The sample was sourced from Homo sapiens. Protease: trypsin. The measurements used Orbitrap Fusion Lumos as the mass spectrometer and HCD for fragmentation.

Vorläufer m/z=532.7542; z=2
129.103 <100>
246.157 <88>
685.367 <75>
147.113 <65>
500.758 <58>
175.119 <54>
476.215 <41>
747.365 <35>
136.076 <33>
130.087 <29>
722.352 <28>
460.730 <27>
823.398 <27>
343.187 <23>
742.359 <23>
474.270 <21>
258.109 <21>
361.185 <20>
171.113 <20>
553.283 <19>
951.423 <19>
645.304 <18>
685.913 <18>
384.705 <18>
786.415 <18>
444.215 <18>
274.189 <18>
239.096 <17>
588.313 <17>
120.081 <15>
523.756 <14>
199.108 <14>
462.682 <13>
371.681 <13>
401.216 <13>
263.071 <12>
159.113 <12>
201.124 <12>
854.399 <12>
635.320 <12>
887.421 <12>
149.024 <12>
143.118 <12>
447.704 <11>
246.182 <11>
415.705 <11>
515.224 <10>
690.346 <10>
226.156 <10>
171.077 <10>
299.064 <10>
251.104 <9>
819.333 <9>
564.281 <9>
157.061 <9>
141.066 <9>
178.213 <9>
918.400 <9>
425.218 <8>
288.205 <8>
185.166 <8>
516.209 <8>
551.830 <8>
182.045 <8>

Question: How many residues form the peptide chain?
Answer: 9 amino acid residues.

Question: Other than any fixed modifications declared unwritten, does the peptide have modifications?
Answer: Reportable modification: yes; oxidation on M3 and carbamidomethylation on C6.

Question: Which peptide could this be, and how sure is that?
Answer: LGM(ox)GHC(cam)FVK
ID confidence: 99%

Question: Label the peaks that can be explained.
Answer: 147.113 -> y1, 246.182 -> y2, 553.283 -> y4, 690.346 -> y5, 747.365 -> y6, 447.704 -> y7(2+), 951.423 -> y8, 476.215 -> y8(2+), 171.113 -> b2, 819.333 -> b7, 918.400 -> b8, 129.103 -> y1-H2O, 130.087 -> y1-NH3, 415.705 -> y7-CH4SO(2+), 887.421 -> y8-CH4SO, 444.215 -> y8-CH4SO(2+), 854.399 -> b8-CH4SO, 143.118 -> a2, 500.758 -> p-CH4SO(2+), 523.756 -> p-H2O(2+), 120.081 -> imm(F)

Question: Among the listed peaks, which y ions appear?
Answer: y1, y2, y4, y5, y6, y7 and y8.

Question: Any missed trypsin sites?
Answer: Zero missed sites.